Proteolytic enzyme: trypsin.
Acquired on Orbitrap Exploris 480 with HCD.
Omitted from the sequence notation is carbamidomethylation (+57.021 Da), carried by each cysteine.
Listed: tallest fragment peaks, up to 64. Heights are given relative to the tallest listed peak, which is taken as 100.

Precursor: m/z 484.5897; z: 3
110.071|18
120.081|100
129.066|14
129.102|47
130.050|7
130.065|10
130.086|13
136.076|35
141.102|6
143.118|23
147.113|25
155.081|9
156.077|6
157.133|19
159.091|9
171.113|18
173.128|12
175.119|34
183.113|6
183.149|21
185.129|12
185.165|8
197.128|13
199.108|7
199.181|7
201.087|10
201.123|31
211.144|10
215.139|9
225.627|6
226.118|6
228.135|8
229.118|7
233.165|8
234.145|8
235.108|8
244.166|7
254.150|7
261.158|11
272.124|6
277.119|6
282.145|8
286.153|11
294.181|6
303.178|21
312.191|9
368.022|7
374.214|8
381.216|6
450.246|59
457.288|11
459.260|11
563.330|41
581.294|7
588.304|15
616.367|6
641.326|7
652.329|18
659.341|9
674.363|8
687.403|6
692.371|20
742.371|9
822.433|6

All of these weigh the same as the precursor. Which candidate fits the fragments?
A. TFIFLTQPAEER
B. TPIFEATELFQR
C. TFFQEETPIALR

B = TPIFEATELFQR.

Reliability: firm, 99%
What each peak is:
mz,ion
120.081,Imm-F
171.113,a2
175.119,y1
183.149,int PI-CO
199.108,b2
201.087,int EA
211.144,int PI
225.627,y3(2+)
233.165,int IF-CO
261.158,int IF
277.119,int FE
286.153,y2-NH3
294.181,b3-H2O
303.178,y2
312.191,b3
450.246,y3
459.260,b4
563.330,y4
588.304,b5
641.326,b6-H2O
659.341,b6
674.363,y5-H2O
692.371,y5
742.371,b7-H2O